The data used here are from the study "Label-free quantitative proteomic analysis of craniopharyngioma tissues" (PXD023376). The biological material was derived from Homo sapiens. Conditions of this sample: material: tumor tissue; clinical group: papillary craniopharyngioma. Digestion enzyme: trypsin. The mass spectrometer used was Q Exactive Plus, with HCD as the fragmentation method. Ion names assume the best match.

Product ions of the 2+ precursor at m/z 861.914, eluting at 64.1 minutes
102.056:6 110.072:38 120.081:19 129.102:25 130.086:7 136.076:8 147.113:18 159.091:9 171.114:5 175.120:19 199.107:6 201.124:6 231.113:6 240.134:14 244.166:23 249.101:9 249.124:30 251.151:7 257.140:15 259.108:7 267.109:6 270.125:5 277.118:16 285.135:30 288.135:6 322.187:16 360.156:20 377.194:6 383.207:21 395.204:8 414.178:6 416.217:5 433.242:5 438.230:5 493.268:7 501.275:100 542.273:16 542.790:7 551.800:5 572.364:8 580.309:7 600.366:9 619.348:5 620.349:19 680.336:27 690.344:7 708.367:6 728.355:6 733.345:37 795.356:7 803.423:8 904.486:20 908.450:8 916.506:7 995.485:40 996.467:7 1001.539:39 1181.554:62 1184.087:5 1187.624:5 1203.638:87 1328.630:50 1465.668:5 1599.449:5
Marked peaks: {"102.056": "Imm-E", "110.072": "Imm-H", "120.081": "Imm-F", "159.091": "Imm-W", "175.120": "y1", "240.134": "b2-18", "322.187": "y2", "377.194": "b3-18", "395.204": "b3", "414.178": "int(EHF)", "542.273": "b4", "680.336": "y5", "728.355": "b5", "733.345": "y11^2", "795.356": "y6", "908.450": "y7", "995.485": "y8", "1181.554": "y9", "1328.630": "y10", "1465.668": "y11"}
What it could be:
* KEHFWSIDQTEFR - high
Monoisotopic mass: 1721.8162 Da
Intensity explained: 38%
Backbone bonds with an ion: 9 of 12
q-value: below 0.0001
Protein match: Myoferlin (MYOF, Q9NZM1)
Taxon: Homo sapiens
Measured neutral mass: 1721.813 Da
Residues the ladder does not order: K1-E2, Q9-E11